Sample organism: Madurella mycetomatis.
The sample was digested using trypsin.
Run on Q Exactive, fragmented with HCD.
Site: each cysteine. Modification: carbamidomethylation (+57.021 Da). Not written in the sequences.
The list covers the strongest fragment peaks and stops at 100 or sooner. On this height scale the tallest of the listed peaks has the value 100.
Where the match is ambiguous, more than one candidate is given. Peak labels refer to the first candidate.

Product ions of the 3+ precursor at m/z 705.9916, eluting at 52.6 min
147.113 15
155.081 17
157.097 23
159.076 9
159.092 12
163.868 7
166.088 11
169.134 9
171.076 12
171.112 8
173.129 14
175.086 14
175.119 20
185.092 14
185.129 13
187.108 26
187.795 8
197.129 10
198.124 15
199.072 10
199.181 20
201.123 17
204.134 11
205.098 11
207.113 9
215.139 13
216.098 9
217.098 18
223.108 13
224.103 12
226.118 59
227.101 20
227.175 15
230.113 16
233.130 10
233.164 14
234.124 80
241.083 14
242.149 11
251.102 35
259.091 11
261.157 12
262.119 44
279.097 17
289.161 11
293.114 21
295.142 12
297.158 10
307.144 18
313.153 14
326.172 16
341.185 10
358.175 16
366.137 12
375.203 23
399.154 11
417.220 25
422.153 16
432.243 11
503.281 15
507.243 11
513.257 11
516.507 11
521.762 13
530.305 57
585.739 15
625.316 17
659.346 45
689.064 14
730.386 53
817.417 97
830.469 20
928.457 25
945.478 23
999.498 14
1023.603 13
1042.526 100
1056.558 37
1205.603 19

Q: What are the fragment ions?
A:
| m/z | ion |
|---|---|
| 175.119 | y1 +R |
| 289.161 | y2 +N |
| 417.220 | y3 +Q |
| 530.305 | y4 +I |
| 659.346 | y5 +E |
| 730.386 | y6 +A |
| 817.417 | y7 +S |
| 945.478 | y8 +Q |
| 1042.526 | y9 +P |
| 521.762 | y9(2+) |
| 1205.603 | y10 +Y |
| 262.119 | b2 +NF |
| 375.203 | b3 +I |
| 928.457 | y8-NH3 |
| 513.257 | y9-NH3(2+) |
| 358.175 | b3-NH3 |
| 234.124 | a2 |
| 159.076 | internal SA |
| 198.124 | internal PQ-CO |
| 216.098 | internal QS |
| 226.118 | internal PQ |
| 241.083 | internal EE-H2O |
| 242.149 | internal IQ |
| 251.102 | internal DY-CO |
| 259.091 | internal EE |
| 279.097 | internal DY |
| 293.114 | internal YE |
| 295.142 | internal PQS-H2O |
| 313.153 | internal PQS |
| 422.153 | internal YEE |

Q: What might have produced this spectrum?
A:
1) NFIDYEEYPQSAEIQNR 99%

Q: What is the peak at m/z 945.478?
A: The identity of the m/z 945.478 peak is y8: the last 8 residues (QSAEIQNR), charge 1+.

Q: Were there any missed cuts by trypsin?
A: None.